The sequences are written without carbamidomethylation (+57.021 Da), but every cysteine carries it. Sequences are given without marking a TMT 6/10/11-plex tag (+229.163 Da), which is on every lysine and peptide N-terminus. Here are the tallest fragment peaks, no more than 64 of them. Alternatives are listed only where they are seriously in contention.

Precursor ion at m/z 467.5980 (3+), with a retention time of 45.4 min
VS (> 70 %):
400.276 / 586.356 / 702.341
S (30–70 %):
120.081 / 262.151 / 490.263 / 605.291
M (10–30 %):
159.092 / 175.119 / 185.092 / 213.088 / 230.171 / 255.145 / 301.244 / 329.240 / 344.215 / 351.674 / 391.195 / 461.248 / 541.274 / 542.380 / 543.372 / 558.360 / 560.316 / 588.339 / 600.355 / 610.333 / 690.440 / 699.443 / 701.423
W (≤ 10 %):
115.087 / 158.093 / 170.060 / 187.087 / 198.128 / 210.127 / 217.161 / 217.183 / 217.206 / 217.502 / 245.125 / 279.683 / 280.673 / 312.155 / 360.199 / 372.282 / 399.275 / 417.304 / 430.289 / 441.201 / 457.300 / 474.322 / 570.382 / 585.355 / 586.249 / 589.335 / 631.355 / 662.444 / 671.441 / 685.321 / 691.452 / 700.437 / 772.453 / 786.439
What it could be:
1. VAWIPDVESR | very strong, 99%
Modified residues: only the fixed ones
Elemental formula: C61[13C]4H102N15[15N]O18
Calculated mass: 1399.7663 Da
Precursor mass error: +4.2 ppm
Explained intensity: 61%
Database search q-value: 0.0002
Protein: Secretogranin-2 (Scg2, P10362)
Residues: 483-492
Organism: Rattus norvegicus
Precursor neutral mass: 1399.772 Da
Order not fixed by the main ion series: none
Fragment assignments: 586.356 (b3) | 400.276 (b2) | 702.341 (y6) | 490.263 (y4) | 605.291 (y5) | 262.151 (y2) | 351.674 (y6 2+) | 558.360 (a3) | 213.088 (int PD) | 329.240 (b1) | 699.443 (b4) | 159.092 (imm. W) | 175.119 (y1) | 230.171 (tag ion) | 301.244 (a1) | 391.195 (y3) | 185.092 (int PD-CO) | 245.125 (y2-NH3) | 312.155 (int PDV) | 685.321 (y6-NH3) | 372.282 (a2) | 671.441 (a4) | 158.093 (y1-NH3) | 441.201 (int PDVE)
Probably co-isolated: NPFLAAVTANR, 3+, precursor 468.27. Ions: 360.199 (y3) | 461.248 (y4) | 560.316 (y5) | 588.339 (b3) | 631.355 (y6) | 701.423 (b4) | 772.453 (b5)

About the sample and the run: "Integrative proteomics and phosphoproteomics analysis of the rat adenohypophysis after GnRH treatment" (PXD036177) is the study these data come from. Sample organism: Rattus norvegicus. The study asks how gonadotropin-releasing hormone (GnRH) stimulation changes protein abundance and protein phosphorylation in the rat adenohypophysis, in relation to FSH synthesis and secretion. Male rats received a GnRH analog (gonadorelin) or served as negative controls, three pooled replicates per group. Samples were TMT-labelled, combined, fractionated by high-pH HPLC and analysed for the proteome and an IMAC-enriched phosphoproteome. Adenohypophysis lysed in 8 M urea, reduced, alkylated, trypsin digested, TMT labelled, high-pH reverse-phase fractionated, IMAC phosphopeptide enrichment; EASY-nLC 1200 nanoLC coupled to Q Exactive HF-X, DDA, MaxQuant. The sample: material: adenohypophysis; multiplexed conditions: negative control and GnRH (gonadorelin) treated. The digesting enzyme was trypsin. The fragments were produced by HCD.